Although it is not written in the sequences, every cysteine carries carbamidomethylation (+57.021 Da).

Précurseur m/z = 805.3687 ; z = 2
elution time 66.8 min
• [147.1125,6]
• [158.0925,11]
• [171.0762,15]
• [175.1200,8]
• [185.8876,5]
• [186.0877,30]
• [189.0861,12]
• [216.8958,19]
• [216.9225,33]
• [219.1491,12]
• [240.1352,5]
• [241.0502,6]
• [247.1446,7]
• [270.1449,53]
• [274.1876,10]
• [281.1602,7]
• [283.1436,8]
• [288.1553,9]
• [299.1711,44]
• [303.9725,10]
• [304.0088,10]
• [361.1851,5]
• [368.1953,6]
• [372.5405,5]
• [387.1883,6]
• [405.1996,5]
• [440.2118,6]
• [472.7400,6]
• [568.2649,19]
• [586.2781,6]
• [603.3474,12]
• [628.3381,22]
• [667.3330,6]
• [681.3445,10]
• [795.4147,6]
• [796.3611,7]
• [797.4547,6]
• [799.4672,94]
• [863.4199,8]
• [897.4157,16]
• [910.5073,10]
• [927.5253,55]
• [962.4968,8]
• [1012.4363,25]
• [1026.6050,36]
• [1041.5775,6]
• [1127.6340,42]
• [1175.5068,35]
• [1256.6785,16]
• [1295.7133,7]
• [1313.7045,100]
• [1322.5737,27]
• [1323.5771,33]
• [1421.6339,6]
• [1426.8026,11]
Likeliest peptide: STVFYDTDLYEEK
Certainty: 0.99
Modifications: none; Elemental formula: C73H104N14O27; Monoisotopic mass: 1608.7195 Da; Error: +2.1 ppm; Share of listed intensity explained: 29%; From protein: Synaptic vesicle glycoprotein 2B (sv2bb, X1WCQ3); Position in protein: 500-512; Measured neutral mass: 1608.723 Da; Stretches of unproven order: S1-T2
Fragment assignments: b3-H2O 270.14, y9 1175.51, y10 isotope 1323.58, y10 1322.57, y8 1012.44, y4 568.26, y7 897.42, b2-H2O 171.08, b2 189.09, y5 681.34, b3 288.16, y6 796.36, y11 1421.63, y3-H2O 387.19, y7-H2O^2 440.21, y1 147.11, y3 405.20

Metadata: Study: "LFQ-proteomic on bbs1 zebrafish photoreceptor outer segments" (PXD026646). Source species: Danio rerio. Recorded for this sample: material: photoreceptor outer segments (retina); genotype: bbs1 knockout; time: adult, 5 months; extract: sucrose gradient enriched outer segments. Cleavage enzyme: trypsin. Tandem mass spectra were obtained on Q Exactive HF by means of HCD fragmentation.